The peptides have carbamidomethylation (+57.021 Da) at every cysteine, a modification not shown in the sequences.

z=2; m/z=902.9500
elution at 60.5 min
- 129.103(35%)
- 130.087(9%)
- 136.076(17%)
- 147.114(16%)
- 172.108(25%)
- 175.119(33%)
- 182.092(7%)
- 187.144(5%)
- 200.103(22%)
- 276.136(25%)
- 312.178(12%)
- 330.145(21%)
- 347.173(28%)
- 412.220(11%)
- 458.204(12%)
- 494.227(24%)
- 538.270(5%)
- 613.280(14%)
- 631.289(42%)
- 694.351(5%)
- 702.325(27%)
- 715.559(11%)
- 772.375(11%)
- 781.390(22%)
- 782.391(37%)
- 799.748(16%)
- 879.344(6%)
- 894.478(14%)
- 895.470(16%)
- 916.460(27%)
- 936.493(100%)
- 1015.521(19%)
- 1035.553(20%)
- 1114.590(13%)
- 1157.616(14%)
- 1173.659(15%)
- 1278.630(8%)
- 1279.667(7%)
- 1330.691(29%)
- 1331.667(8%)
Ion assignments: {"y1-H2O": 129.103, "y1-NH3": 130.087, "y1": 147.114, "a2": 172.108, "b2-H2O": 182.092, "b2": 200.103, "int FQ": 276.136, "b3-NH3": 330.145, "b3": 347.173, "b4-NH3": 458.204, "y4": 494.227, "y5-H2O": 613.280, "y5": 631.289, "y6": 702.325, "b7-H2O": 772.375, "y8": 916.460, "y9": 1015.521, "y10": 1114.590, "y12": 1330.691}
Best candidate: QAFQSEVVTLAHSEMK [0.99]
Theoretical neutral mass: 1803.8825 Da
Matched intensity: 52%
Cleavages seen: 10 of 15
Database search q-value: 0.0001
Precursor neutral mass: 1803.885 Da
Stretches of unproven order: Q1-A2, S5-E6, T9-L10, S13-M15

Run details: The sample originates from Arabidopsis thaliana. Recorded for this sample: strain: Col-0; material: roots; treatment: naphthyl acetic acid; dose: 5 µM; time: 3 days after treatment (17 days growth); medium: 0.3x Murashige and Skoog, 1% sucrose, liquid; extract: anti-GFP co-immunoprecipitation of crosslinked microsomes. Peptides were produced with trypsin as the protease. The instrument used was Q Exactive.